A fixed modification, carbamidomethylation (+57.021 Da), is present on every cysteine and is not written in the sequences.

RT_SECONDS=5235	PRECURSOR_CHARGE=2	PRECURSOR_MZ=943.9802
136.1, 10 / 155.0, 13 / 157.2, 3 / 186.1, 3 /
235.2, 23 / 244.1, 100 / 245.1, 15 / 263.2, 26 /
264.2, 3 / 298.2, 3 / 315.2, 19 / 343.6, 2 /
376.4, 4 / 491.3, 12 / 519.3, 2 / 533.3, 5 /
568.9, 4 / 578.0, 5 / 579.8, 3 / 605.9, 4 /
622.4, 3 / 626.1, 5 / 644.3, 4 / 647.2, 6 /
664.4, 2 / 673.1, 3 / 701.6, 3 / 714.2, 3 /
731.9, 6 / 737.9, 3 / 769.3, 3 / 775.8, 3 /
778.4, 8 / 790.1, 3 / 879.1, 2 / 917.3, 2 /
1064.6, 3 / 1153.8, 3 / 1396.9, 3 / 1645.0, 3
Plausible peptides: {"YVLDPAEVERDIATAPGA": "fairly high, 90%"}
Modified residues: none
Formula: C83H131N21O29
Error: +2.0 ppm
Explained intensity: 61%
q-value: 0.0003
Neutral mass: 1885.946 Da
Residues the ladder does not order: Y1-V2, P5-D11, I12-T14, P16-A18
Marked peaks: a2 (235.2); y3 (244.1); b2 (263.2); y4-NH3 (298.2); y4 (315.2); b3 (376.4); b4 (491.3); y12-H2O²⁺ (605.9); b11²⁺ (644.3); b14-NH3²⁺ or b14-H2O²⁺ (778.4)

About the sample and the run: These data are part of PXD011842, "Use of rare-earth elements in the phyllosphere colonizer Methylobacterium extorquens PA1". The sample under study is from Methylorubrum extorquens PA1. Experimental condition: strain: PA1; material: bacterial cells. Proteins were digested with trypsin. The spectra come from Orbitrap Fusion, and fragmentation was by HCD. Low-resolution MS/MS; allow 0.5 m/z on fragment masses.